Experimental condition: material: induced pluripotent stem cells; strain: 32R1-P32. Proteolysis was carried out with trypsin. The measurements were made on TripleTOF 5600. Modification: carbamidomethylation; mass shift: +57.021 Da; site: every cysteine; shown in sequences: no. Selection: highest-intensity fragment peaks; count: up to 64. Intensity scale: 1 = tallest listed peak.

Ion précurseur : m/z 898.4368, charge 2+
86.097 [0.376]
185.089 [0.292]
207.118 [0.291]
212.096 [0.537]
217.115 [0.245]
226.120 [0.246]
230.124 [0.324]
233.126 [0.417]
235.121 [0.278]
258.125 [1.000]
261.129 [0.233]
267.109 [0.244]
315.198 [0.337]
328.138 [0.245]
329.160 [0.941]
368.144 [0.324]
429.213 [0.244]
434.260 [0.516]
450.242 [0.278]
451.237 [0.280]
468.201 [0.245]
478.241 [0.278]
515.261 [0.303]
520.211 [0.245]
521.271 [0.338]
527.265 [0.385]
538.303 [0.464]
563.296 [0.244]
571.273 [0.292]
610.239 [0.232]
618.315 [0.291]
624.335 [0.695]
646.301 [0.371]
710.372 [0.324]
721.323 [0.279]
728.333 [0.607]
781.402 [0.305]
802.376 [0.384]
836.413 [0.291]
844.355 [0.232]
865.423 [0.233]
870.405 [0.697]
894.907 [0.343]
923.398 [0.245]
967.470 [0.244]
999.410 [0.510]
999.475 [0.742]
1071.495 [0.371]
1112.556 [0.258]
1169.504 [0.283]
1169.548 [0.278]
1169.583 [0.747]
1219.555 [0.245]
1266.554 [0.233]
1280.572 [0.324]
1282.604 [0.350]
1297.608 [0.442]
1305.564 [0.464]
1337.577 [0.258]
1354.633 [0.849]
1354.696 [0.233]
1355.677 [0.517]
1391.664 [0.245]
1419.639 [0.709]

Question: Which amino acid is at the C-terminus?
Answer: It is lysine (K).

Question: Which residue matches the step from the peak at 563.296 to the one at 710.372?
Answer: The separation is 147.076, consistent with phenylalanine (F) at residue mass 147.068.

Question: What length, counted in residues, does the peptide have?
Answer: 16 residues long.

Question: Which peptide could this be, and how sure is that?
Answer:
* AWALGQGLECFETSVK - 0.99

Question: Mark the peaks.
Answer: 86.097 immonium L/I | 258.125 b2 | 315.198 y3-H2O | 329.160 b3 | 434.260 y4 | 563.296 y5 | 710.372 y6 | 870.405 y7 | 1169.548 y10 | 1280.572 y11-NH3 | 1297.608 y11 | 1354.633 y12

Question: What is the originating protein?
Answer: Intraflagellar transport protein 27 homolog (IFT27, Q9BW83), residues 140 to 155.

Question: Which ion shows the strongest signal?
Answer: Identity of m/z 258.125: b2 - the first 2 residues (AW), charge 1+.

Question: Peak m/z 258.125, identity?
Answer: The peak at m/z 258.125 is b2: the first 2 residues (AW), charge 1+.

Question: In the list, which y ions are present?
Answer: y4, y5, y6, y7, y10, y11 and y12.